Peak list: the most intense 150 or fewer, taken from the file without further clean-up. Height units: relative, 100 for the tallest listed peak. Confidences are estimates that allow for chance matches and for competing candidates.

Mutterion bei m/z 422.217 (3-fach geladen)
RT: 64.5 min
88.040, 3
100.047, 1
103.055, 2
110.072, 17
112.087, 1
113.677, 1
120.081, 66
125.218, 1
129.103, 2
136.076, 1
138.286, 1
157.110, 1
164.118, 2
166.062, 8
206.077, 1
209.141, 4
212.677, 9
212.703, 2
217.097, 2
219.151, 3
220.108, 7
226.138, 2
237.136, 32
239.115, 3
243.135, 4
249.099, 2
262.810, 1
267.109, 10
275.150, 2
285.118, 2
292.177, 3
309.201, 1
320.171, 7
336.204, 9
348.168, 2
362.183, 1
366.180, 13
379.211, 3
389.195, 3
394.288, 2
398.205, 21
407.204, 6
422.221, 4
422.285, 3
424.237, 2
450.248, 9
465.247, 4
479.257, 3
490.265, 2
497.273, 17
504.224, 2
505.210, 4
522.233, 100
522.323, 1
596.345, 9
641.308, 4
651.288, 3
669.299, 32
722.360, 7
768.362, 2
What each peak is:
398.205 y(3) +HEI
497.273 y(4) +V
596.345 y(5) +V
320.171 b(2) +RY
407.204 b(3) +S
522.233 b(4) +D
669.299 b(5) +F
768.362 b(6) +V
243.135 y(2)-H2O
479.257 y(4)-H2O
389.195 b(3)-H2O
504.224 b(4)-H2O
505.210 b(4)-NH3
651.288 b(5)-H2O
292.177 a(2)
379.211 a(3)
641.308 a(5)
209.141 internal VH-CO
237.136 internal VH
239.115 internal HE-CO
249.099 internal HE-H2O
267.109 internal HE
336.204 internal VVH
348.168 internal VHE-H2O
366.180 internal VHE
465.247 internal VVHE
88.040 D immonium
110.072 H immonium
112.087 R-NH3 immonium
120.081 F immonium
136.076 Y immonium
Assignment: RYSDFVVHEI - very high
Modifications: none
Backbone bonds with an ion: 6 of 9
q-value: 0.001
Species: Homo sapiens
Measured neutral mass: 1263.629 Da
Order not shown by the fragments: R1-Y2, H8-I10

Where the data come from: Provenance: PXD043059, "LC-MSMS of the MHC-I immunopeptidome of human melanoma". The sample was sourced from Homo sapiens. Was there a digestion step? No, the peptides were measured without protease treatment. Mass spectrometer: orbitrap.